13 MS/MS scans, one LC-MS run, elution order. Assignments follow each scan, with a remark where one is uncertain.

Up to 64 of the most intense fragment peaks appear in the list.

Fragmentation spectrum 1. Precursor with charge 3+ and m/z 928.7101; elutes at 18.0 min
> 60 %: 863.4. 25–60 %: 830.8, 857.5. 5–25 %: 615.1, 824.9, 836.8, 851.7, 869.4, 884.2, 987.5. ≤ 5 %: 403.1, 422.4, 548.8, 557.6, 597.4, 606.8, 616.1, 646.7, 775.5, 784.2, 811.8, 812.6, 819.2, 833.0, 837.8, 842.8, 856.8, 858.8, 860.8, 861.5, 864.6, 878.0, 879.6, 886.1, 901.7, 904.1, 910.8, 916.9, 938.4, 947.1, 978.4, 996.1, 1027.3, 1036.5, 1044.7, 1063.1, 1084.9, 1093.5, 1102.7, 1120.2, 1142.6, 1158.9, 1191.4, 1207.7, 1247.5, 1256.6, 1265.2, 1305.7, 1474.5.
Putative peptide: [TMT6plex]-RTEARS[Phospho]S[Phospho]DEENGPPSS[Phospho]PDLDR - 0.50; [TMT6plex]-RT[Phospho]EARS[Phospho]SDEENGPPSS[Phospho]PDLDR - 0.10; [TMT6plex]-RT[Phospho]EARSS[Phospho]DEENGPPSS[Phospho]PDLDR - 0.10; [TMT6plex]-RTEARS[Phospho]S[Phospho]DEENGPPS[Phospho]SPDLDR - 0.05
Neutral mass: 2783.108 Da
Matched peaks, taking the likeliest candidate:
403.1,y3
615.1,y5
646.7,b8²⁺
833.0,b11²⁺
869.4,y7
1036.5,b16-H3PO4²⁺
1142.6,b18-H3PO4²⁺
1256.6,b20-H3PO4²⁺
1305.7,b20²⁺

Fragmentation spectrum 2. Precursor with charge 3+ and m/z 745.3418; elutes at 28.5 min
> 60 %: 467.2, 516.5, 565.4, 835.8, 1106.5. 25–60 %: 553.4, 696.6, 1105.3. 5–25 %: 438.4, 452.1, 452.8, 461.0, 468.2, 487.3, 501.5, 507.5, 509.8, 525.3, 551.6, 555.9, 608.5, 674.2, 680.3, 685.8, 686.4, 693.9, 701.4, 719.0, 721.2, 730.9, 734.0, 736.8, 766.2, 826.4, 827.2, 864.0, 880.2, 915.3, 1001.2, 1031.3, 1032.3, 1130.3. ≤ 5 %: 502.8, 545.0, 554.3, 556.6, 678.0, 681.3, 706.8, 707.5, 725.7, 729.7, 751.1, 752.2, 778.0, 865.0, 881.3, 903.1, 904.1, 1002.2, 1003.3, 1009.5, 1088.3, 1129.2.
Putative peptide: [TMT6plex]-PGT[Phospho]PSDHQPQEATQFER - 0.40; [TMT6plex]-PGTPS[Phospho]DHQPQEATQFER - 0.30
Neutral mass: 2233.004 Da
Matched peaks, taking the likeliest candidate:
467.2,b3-H3PO4
468.2,b3-H3PO4 M+1
501.5,b7²⁺
516.5,b8-H3PO4²⁺
553.4,y9²⁺
565.4,b8²⁺ or b3
680.3,y5
681.3,y5 M+1
685.8,y11²⁺
721.2,a5
835.8,y14²⁺
1105.3,y9

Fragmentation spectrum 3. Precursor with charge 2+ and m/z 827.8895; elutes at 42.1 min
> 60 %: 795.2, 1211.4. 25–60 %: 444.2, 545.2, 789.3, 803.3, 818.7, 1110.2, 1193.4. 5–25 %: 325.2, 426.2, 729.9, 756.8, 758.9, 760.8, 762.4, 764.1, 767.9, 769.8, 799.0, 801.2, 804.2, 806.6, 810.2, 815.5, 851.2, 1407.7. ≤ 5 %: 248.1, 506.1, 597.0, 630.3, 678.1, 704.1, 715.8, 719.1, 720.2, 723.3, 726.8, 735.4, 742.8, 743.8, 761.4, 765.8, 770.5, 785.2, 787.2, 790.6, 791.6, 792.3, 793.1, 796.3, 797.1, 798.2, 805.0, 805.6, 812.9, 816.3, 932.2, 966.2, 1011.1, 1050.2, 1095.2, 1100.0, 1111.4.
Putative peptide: [TMT6plex]-ASS[Phospho]PAQC[Carbamidomethyl]VTPVQT - 0.85; [TMT6plex]-AS[Phospho]SPAQC[Carbamidomethyl]VTPVQT - 0.15
Bonds covered: 6 of 12
Neutral mass: 1653.764 Da
Matched peaks, taking the likeliest candidate:
248.1,y2
426.2,y4-H2O
444.2,y4
545.2,y5
723.3,b5
787.2,y7-NH3
818.7,precursor-H2O²⁺
851.2,b6
932.2,y8
1011.1,b7
1110.2,b8
1111.4,b8 M+1
1193.4,b9-H2O
1211.4,b9
1407.7,b11

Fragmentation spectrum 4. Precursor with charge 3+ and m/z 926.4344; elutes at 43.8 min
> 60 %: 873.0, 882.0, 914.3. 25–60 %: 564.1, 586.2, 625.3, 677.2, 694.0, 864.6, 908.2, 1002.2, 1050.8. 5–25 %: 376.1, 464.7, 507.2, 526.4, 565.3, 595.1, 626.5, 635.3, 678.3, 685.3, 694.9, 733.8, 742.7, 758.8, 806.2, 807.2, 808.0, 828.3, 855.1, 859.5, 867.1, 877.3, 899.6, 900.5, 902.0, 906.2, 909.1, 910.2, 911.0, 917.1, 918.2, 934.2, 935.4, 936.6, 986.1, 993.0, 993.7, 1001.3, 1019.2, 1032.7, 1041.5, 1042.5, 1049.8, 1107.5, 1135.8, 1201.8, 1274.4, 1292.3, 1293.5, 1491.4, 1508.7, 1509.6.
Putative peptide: [TMT6plex]-RASVS[Phospho]TNQDTDENDQELGMK[TMT6plex] selected as M+1 - 0.30; [TMT6plex]-RAS[Phospho]VSTNQDTDENDQELGMK[TMT6plex] selected as M+1 - 0.25; [TMT6plex]-RASVST[Phospho]NQDTDENDQELGMK[TMT6plex] selected as M+1 - 0.20; [TMT6plex]-RAS[Phospho]VSTN[Deamidated]QDTDENDQELGMK[TMT6plex] - 0.10
Protein: 182 kDa tankyrase-1-binding protein (Tnks1bp1, P58871)
Neutral mass: 2776.281 Da (M+1 peak)
Matched peaks, taking the likeliest candidate:
376.1,y1
507.2,y2
564.1,y3
565.3,y3 M+1
586.2,b9-H3PO4²⁺
625.3,b4-H2O
677.2,y4
685.3,b10²⁺
694.0,b11-H3PO4²⁺
733.8,b11-H2O²⁺
742.7,b11²⁺
806.2,y5
864.6,b13²⁺
873.0,b14-H3PO4²⁺
934.2,y6
986.1,b15²⁺
1001.3,b16-H3PO4²⁺
1041.5,b16-H2O²⁺
1050.8,b16²⁺
1135.8,b18²⁺
1274.4,y9-H2O
1292.3,y9
1508.7,y11
1509.6,y11 M+1

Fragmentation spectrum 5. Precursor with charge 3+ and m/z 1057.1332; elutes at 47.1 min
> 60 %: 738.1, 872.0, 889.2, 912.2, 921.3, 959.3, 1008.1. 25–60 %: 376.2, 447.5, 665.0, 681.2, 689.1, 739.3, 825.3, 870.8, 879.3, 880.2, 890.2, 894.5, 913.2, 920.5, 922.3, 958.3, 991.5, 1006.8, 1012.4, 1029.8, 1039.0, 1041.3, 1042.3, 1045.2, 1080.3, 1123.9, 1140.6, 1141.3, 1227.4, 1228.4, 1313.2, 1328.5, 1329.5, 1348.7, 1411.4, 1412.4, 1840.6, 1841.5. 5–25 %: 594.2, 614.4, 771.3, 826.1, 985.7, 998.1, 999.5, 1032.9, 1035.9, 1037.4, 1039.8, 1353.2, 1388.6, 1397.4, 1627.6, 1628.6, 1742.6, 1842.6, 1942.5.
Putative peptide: [TMT6plex]-SENESLS[Phospho]PEESENVTGEESSGSM[Oxidation]AK[TMT6plex] selected as M+1 - 0.70; [TMT6plex]-SENES[Phospho]LSPEESENVTGEESSGSM[Oxidation]AK[TMT6plex] selected as M+1 - 0.15; [TMT6plex]-SENESLSPEES[Phospho]ENVTGEESSGSM[Oxidation]AK[TMT6plex] selected as M+1 - 0.05
Protein: Actin-histidine N-methyltransferase (Setd3, Q91WC0)
Neutral mass: 3168.378 Da (M+1 peak)
Matched peaks, taking the likeliest candidate:
376.2,y1
447.5,y2
594.2,y3
614.4,y10²⁺
665.0,y11²⁺
681.2,y4
689.1,b4
738.1,y5
739.3,y5 M+1
771.3,y13²⁺
825.3,y6
826.1,y6 M+1
872.0,b14-H3PO4²⁺
879.3,y15²⁺
889.2,b6
890.2,b6 M+1
912.2,y7
913.2,y7 M+1
921.3,b14²⁺
958.3,b7-H3PO4
999.5,y17-H2O²⁺ or b16²⁺
1008.1,y17²⁺
1041.3,y8
1042.3,y8 M+1
1080.3,b18-H3PO4²⁺
1123.9,b19-H3PO4²⁺
1140.6,y19²⁺
1227.4,y10
1228.4,y10 M+1
1328.5,y11
1329.5,y11 M+1
1397.4,b24²⁺
1411.4,b10
1412.4,b10 M+1
1627.6,b12
1628.6,b12 M+1
1742.6,b14-H3PO4
1840.6,b14

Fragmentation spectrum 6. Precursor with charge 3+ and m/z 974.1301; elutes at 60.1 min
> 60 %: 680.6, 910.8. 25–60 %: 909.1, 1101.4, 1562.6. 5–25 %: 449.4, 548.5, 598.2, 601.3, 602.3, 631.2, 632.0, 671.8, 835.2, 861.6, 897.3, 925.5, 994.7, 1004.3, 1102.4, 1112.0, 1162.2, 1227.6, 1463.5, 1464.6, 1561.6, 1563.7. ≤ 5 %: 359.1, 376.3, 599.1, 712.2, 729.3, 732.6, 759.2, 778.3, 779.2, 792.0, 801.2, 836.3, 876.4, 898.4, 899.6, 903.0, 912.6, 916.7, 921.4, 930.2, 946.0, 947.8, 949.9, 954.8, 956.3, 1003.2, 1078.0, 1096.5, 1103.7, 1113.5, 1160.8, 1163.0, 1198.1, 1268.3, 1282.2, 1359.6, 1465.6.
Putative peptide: [TMT6plex]-EPAAPAS[Phospho]PAPS[Phospho]PVPS[Phospho]PTPAQPQK[TMT6plex] - 0.85; [TMT6plex]-EPAAPAS[Phospho]PAPS[Phospho]PVPSPT[Phospho]PAQPQK[TMT6plex] - 0.10
Bonds covered: 8 of 22
Protein: MAP7 domain-containing protein 1 (Map7d1, A2AJI0)
Neutral mass: 2919.368 Da
Matched peaks, taking the likeliest candidate:
598.2,b4
601.3,y3
602.3,y3 M+1
631.2,y10-H3PO4²⁺
632.0,y9²⁺
680.6,y10²⁺ or y11-H3PO4²⁺
778.3,y12²⁺
861.6,y13²⁺ or y14-H3PO4²⁺
897.3,y6 or y15-H3PO4²⁺
910.8,y14²⁺
1078.0,y17²⁺
1096.5,b19²⁺
1101.4,b9
1102.4,b9 M+1
1162.2,y19²⁺
1359.6,y10
1463.5,b13-H3PO4
1561.6,b13

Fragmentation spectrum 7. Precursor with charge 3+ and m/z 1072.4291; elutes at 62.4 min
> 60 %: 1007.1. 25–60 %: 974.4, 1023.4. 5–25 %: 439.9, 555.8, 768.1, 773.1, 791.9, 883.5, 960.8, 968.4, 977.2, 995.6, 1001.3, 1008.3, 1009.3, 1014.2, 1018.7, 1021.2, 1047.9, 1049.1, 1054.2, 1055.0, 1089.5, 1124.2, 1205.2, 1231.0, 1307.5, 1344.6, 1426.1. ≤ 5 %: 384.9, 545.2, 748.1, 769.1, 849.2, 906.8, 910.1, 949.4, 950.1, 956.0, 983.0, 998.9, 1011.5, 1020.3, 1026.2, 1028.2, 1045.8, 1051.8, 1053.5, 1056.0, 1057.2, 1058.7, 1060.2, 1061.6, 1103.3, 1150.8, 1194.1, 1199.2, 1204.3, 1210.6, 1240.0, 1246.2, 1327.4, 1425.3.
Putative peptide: [TMT6plex]-EADIDS[Phospho]S[Phospho]DES[Phospho]DVEEDVDQPSAHK[TMT6plex] - 0.85
Bonds covered: 4 of 22
Protein: Cleavage and polyadenylation specificity factor subunit 2 (Cpsf2, O35218)
Neutral mass: 3214.265 Da
Matched peaks:
545.2,b3
791.9,y12²⁺
1011.5,y7
1055.0,y16²⁺
1307.5,b20-H2O²⁺
1344.6,y21-H3PO4²⁺

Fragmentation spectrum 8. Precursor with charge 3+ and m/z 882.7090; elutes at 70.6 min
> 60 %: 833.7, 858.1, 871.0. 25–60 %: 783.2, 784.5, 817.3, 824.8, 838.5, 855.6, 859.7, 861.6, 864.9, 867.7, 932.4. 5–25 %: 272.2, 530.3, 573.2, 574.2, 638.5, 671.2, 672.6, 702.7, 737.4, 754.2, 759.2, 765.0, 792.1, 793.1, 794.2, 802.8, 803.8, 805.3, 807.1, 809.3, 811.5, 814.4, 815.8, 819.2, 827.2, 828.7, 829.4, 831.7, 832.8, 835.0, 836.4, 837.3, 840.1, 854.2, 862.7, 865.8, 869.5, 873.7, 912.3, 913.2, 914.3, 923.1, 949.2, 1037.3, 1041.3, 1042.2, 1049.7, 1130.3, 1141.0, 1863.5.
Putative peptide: [TMT6plex]-GS[Phospho]VSDC[Carbamidomethyl]SDGTSELEEPLGEDPR selected as M+1 - 0.35; [TMT6plex]-GSVS[Phospho]DC[Carbamidomethyl]SDGTSELEEPLGEDPR selected as M+1 - 0.25; [TMT6plex]-GSVSDC[Carbamidomethyl]SDGTS[Phospho]ELEEPLGEDPR selected as M+1 - 0.10; [TMT6plex]-GSVSDC[Carbamidomethyl]SDGT[Phospho]SELEEPLGEDPR selected as M+1 - 0.10
Protein: ETS domain-containing transcription factor ERF (Erf, P70459)
Neutral mass: 2645.105 Da (M+1 peak)
Matched peaks, taking the likeliest candidate:
272.2,y2
573.2,y5
737.4,b5-H2O or b12-H2O²⁺
754.2,b13-H3PO4²⁺
765.0,y14²⁺
783.2,y7
802.8,b13²⁺
817.3,b6-H3PO4
867.7,b14²⁺
912.3,y8
923.1,b15-H2O²⁺
1037.3,b17²⁺
1041.3,y9
1130.3,b19²⁺

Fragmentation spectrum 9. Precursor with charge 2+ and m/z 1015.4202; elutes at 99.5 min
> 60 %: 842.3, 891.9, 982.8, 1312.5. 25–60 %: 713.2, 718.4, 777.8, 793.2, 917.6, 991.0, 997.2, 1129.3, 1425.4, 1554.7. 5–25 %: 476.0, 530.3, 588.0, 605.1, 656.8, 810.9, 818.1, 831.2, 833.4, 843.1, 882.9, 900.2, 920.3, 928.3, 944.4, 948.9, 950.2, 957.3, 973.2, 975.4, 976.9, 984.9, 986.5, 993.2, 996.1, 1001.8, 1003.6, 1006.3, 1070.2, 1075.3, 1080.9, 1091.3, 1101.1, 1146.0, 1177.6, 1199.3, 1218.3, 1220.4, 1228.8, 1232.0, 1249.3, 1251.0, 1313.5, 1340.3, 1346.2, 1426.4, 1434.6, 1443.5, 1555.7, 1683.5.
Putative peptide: [TMT6plex]-EDNS[Phospho]EGEEILEEVGGD - 0.99
Bonds covered: 6 of 15
Protein: Chromodomain-helicase-DNA-binding protein 4 (Chd4, Q6PDQ2)
Neutral mass: 2028.826 Da
Matched peaks:
476.0,y5
605.1,y6
718.4,y7
831.2,y8
1006.3,precursor-H2O²⁺
1070.2,b7
1199.3,b8
1312.5,b9
1313.5,b9 M+1
1425.4,b10
1426.4,b10 M+1
1554.7,b11
1555.7,b11 M+1
1683.5,b12

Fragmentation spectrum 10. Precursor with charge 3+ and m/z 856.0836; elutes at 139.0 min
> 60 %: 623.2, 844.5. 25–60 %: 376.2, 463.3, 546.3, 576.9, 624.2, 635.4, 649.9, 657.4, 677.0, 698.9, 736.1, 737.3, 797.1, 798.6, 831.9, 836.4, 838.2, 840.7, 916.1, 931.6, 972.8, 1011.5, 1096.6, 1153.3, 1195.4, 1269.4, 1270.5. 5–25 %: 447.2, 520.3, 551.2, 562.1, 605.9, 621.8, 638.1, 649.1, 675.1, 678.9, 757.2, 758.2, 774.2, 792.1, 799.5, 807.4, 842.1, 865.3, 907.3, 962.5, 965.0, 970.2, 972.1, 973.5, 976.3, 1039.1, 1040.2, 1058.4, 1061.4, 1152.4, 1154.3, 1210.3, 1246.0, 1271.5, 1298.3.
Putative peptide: [TMT6plex]-LC[Trioxidation]GSGFQSIVSGC[Carbamidomethyl]QEIC[Carbamidomethyl]SK[TMT6plex] - 0.85
Bonds covered: 13 of 18
Protein: 3-ketoacyl-CoA thiolase, mitochondrial (Acaa2, Q8BWT1)
Neutral mass: 2565.229 Da
Matched peaks:
376.2,y1
463.3,y2
551.2,b3
623.2,y3
624.2,y3 M+1
635.4,b10²⁺
638.1,b4
649.1,y9²⁺
678.9,b11²⁺
698.9,y10²⁺
736.1,y4
798.6,y12²⁺
842.1,b6
865.3,y5
916.1,b15²⁺
965.0,y15²⁺
970.2,b7
972.8,b16²⁺
976.3,y6-NH3
1152.4,b9-H2O
1153.3,y7
1154.3,y7 M+1
1210.3,y8
1269.4,b10

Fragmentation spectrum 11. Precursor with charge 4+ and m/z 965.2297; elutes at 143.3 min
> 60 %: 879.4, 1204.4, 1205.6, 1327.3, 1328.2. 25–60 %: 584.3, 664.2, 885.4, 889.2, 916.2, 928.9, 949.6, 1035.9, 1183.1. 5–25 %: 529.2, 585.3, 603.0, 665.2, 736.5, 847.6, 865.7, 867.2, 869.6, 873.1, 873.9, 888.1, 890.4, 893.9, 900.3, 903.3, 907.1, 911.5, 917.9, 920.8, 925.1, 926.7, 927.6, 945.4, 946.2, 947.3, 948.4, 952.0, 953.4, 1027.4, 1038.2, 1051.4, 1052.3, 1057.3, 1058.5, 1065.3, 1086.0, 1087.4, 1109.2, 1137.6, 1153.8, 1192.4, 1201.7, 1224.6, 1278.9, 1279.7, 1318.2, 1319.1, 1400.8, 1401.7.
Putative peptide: [TMT6plex]-S[Phospho]PGLPQPAFPPGQTAPVVFSTPQATQM[Oxidation]NTPSQPR selected as M+1 - 0.75; [TMT6plex]-S[Phospho]PGLPQ[Deamidated]PAFPPGQTAPVVFSTPQATQM[Oxidation]NTPSQPR - 0.05
Neutral mass: 3856.890 Da (M+1 peak)
Matched peaks, taking the likeliest candidate:
584.3,y5
585.3,y5 M+1
664.2,b4
665.2,b4 M+1
889.2,b6
953.4,y17²⁺
1051.4,y19²⁺
1057.3,b8
1058.5,b8 M+1
1087.4,y20²⁺
1137.6,y21²⁺
1201.7,y22²⁺
1204.4,b9
1278.9,y24²⁺
1318.2,y25-H2O²⁺
1327.3,y25²⁺
1400.8,y26²⁺

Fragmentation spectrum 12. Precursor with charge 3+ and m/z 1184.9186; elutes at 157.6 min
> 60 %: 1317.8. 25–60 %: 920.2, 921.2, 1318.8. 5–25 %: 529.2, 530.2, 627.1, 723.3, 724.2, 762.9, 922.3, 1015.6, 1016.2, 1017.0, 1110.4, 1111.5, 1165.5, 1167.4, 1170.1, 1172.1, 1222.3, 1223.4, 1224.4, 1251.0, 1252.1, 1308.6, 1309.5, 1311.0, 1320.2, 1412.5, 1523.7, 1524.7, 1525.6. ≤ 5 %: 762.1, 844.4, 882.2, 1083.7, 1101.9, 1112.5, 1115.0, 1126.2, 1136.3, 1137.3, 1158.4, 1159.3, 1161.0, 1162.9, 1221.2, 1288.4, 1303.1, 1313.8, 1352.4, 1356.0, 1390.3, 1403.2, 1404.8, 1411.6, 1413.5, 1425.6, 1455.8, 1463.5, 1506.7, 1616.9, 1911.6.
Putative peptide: [TMT6plex]-S[Phospho]ETPPVPPPPPYLANYPGFPEN[Deamidated]GTPGPPISR - 0.70
Neutral mass: 3551.734 Da
Matched peaks:
529.2,b3-H3PO4
530.2,b3-H3PO4 M+1
627.1,b3
723.3,y7
920.2,b6
921.2,b6 M+1
1015.6,b16²⁺
1016.2,b8-H3PO4
1165.5,b20-H3PO4²⁺
1222.3,y12
1352.4,y13-NH3
1356.0,b23-H2O²⁺
1463.5,y28²⁺
1523.7,y15

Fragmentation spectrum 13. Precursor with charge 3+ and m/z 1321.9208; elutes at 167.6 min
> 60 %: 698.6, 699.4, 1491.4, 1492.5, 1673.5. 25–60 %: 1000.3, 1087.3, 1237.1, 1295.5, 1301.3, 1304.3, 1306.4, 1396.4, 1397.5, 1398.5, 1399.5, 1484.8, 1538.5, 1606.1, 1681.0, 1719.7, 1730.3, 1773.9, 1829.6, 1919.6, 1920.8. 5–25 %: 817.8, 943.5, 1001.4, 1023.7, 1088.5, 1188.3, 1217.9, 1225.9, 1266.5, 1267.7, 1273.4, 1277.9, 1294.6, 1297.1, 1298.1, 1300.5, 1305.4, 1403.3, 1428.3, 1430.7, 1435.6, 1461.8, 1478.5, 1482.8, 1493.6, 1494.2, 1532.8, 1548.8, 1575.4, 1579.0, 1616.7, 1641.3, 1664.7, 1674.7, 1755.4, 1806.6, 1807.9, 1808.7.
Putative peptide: [TMT6plex]-AEEEEC[Carbamidomethyl]ENDGVGGSLLC[Carbamidomethyl]SYGT[Phospho]PPDSPGN[Deamidated]LLSFPR - 0.60
Neutral mass: 3962.741 Da
Matched peaks:
699.4,y13²⁺
943.5,y17²⁺
1023.7,y18²⁺
1087.3,y20-H3PO4²⁺
1237.1,y23²⁺
1300.5,y12
1397.5,y13
1398.5,y13 M+1
1491.4,b11
1492.5,b11 M+1
1494.2,y28²⁺
1616.7,b28²⁺
1673.5,b29²⁺
1681.0,b30-H3PO4²⁺

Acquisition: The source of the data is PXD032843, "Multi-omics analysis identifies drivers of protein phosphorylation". Source species: Mus musculus. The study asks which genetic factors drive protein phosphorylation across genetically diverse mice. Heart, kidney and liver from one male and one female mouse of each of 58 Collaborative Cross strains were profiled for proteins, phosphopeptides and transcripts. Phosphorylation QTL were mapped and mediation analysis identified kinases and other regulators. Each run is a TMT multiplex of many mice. Proteins were cut into peptides with trypsin. Which fragmentation method? CID. Fragments were measured at unit resolution, so match them within 0.5 m/z.